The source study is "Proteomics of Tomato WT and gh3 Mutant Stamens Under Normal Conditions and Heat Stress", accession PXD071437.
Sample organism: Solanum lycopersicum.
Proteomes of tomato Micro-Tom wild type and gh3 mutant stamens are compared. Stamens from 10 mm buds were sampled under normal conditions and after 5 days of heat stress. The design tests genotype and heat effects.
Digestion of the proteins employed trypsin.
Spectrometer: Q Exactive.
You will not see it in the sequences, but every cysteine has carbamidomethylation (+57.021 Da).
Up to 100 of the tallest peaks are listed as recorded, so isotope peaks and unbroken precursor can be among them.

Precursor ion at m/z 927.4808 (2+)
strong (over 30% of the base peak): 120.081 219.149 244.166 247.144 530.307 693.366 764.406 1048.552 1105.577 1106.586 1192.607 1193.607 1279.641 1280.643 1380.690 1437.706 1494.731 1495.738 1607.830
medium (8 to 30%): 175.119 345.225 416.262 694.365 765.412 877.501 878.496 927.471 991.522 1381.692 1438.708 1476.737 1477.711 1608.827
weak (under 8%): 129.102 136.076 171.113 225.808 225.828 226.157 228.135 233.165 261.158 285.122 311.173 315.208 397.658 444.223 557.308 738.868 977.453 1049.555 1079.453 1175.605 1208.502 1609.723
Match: VFLGGTSSGGNIAYNAGLR
Probability correct: 99%
Alternative assignments: none close
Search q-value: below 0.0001
Protein's organism: Solanum lycopersicum
Order not fixed by the main ion series: V1-F2, N11-I12, G17-L18
Peak labels: y1 +R (175.12); y3 +GL (345.23); y4 +A (416.26); y5 +N (530.31); y6 +Y (693.37); y7 +A (764.41); y9 +NI (991.52); y10 +G (1048.55); y11 +G (1105.58); y12 +S (1192.61); y13 +S (1279.64); y14 +T (1380.69); y15 +G (1437.71); y16 +G (1494.73); y17 +L (1607.83); b2 +VF (247.14); y16-H2O (1476.74); y16-NH3 (1477.71); y16-H2O 2+ (738.87); b6-H2O (557.31); a2 (219.15); int. LG (171.11); int. NI (228.14); int. FL-CO (233.17); int. FL (261.16); imm. F (120.08); imm. Y (136.08); y6 isotope (694.37); y7 isotope (765.41); y10 isotope (1049.56); y11 isotope (1106.59); y12 isotope (1193.61); y13 isotope (1280.64); y14 isotope (1381.69); y15 isotope (1438.71); y16 isotope (1495.74); y17 isotope (1608.83)